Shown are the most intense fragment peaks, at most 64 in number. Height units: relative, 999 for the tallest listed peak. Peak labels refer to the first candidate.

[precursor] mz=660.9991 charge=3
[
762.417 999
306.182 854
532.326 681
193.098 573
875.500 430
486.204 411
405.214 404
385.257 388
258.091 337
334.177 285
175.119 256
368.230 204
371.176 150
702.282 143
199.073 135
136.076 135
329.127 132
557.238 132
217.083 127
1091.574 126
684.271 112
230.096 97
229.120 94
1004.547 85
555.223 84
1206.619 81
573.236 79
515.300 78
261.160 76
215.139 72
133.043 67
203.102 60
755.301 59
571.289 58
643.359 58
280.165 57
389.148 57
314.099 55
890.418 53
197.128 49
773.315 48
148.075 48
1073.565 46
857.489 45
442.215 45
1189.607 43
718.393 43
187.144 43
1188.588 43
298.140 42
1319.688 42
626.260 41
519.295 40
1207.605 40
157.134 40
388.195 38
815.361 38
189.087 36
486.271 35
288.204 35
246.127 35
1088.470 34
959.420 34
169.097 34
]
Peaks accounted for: 175.119: y1+, 288.204: y2+, 385.257: y3+, 532.326: y4+, 762.417: y6+, 875.500: y7+, 1004.547: y8+, 1091.574: y9+, 1319.688: y11+, 334.177: b2+, 405.214: b3+, 890.418: b7+, 368.230: y3-NH3+, 515.300: y4-NH3+, 643.359: y5-H2O+, 857.489: y7-H2O+, 1073.565: y9-H2O+, 1188.588: y10-H2O+, 1088.470: b9-H2O+, 193.098: a1+, 306.182: a2+, 169.097: internal-AP, 187.144: internal-LT-CO, 189.087: internal-SE-CO, 197.128: internal-LT-H2O, 199.073: internal-SE-H2O, 215.139: internal-LT, 217.083: internal-SE, 229.120: internal-LD, 230.096: internal-PC[Carbamidomethyl]-CO, 258.091: internal-PC[Carbamidomethyl], 329.127: internal-APC[Carbamidomethyl], 371.176: internal-PC[Carbamidomethyl]L, 389.148: internal-C[Carbamidomethyl]LD, 442.215: internal-IAPC[Carbamidomethyl], 486.204: internal-PC[Carbamidomethyl]LD, 573.236: internal-PC[Carbamidomethyl]LDS, 702.282: internal-PC[Carbamidomethyl]LDSE, 133.043: imm(C(cam)), 136.076: imm(Y)
Sequence: [Carbamidomethyl]-YIAPC[Carbamidomethyl]LDSELTEFPLR - leaning
Neutral mass: 1979.975 Da

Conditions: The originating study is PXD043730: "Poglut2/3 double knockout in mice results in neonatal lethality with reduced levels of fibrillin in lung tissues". Sampled organism(s): Mus musculus. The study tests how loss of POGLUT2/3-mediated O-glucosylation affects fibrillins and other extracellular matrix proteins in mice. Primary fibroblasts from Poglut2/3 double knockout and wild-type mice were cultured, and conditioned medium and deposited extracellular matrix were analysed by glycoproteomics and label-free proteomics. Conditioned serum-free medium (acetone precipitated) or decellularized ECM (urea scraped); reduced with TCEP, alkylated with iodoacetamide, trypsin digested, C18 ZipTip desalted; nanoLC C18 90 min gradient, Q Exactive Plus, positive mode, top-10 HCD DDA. Proteolysis: trypsin. The fragments were produced by HCD.